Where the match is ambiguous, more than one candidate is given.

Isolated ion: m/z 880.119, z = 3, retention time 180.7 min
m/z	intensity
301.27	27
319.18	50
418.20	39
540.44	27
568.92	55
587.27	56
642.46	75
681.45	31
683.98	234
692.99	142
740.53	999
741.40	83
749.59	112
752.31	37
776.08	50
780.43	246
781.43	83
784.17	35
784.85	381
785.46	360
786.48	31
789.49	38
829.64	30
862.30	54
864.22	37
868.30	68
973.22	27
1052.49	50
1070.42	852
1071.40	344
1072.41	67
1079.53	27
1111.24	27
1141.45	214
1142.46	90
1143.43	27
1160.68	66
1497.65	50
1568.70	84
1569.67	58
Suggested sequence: (+229.16)-APPWVPAMGFTLAPSLGC(+47.98)FVGSR, 0.85
Theoretical neutral mass: 2637.3286 Da
Share of listed intensity explained: 78%
Cleavages seen: 9 of 22
Protein match: Translocator protein (TSPO, P30536)
Position in protein: 2-24
Organism: Homo sapiens
Precursor neutral mass: 2637.335 Da
Peak identities:
m/z 301.27: b1
m/z 319.18: y3
m/z 418.20: y4
m/z 681.45: b4
m/z 683.98: b11-18^2+
m/z 692.99: b11^2+
m/z 740.53: b12-18^2+
m/z 749.59: b12^2+
m/z 776.08: b13-18^2+
m/z 780.43: b5 or y15^2+
m/z 784.85: b13^2+
m/z 868.30: y8-18
m/z 973.22: y9
m/z 1052.49: y10-18
m/z 1070.42: y10
m/z 1071.40: y10 isotope
m/z 1079.53: b8
m/z 1111.24: b19^2+
m/z 1141.45: y11
m/z 1142.46: y11 isotope
m/z 1497.65: b12
m/z 1568.70: b13
m/z 1569.67: b13 isotope

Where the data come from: The sample material stems from Homo sapiens. Recorded for this sample: strain: OCI-AML3; material: cells. For digestion, trypsin was used. Fragmentation was done with CID. Low-resolution MS/MS; allow 0.5 m/z on fragment masses.